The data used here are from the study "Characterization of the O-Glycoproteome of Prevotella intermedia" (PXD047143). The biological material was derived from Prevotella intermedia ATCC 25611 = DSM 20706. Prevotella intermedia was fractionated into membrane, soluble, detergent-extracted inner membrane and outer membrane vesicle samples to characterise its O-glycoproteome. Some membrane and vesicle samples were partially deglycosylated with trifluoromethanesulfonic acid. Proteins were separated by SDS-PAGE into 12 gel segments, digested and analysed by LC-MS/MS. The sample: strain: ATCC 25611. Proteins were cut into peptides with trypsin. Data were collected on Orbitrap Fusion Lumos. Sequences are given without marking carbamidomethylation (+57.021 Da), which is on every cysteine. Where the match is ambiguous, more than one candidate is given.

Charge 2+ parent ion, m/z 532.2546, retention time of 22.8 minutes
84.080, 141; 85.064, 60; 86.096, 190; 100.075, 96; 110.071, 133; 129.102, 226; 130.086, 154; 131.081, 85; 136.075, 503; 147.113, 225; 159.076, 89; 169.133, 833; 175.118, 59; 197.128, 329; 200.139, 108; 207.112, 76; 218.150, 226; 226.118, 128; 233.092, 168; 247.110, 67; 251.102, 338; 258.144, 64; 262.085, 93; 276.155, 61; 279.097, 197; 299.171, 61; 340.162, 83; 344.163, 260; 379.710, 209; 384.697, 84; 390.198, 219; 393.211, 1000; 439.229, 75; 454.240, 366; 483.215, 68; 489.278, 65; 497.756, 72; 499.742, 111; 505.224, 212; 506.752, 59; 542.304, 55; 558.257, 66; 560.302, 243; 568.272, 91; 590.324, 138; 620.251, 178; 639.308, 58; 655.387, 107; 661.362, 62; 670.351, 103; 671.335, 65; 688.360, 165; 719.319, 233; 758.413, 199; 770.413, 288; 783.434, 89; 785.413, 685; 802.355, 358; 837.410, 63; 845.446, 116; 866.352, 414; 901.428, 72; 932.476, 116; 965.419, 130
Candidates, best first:
  YDPQNVEAK (confidence 99%)
Modifications: none | Molecular formula: C46H70N12O17 | Error: -3.3 ppm | From protein: Valine--tRNA ligase (valS, A0A2A6EC74) | Location: 7-15 | Neutral mass: 1062.495 Da
Identified fragments:
393.211 y7++
785.413 y7
136.075 Y immonium
251.102 a2
560.302 y5
129.102 y1-H2O
218.150 y2
147.113 y1
279.097 b2
688.360 y6
130.086 y1-NH3
84.080 K-NH3 immonium
200.139 y2-H2O
670.351 y6-H2O
568.272 PQNVE internal
384.697 y7-NH3++
340.162 PQN internal
439.229 PQNV internal
671.335 y6-NH3
639.308 PQNVEA internal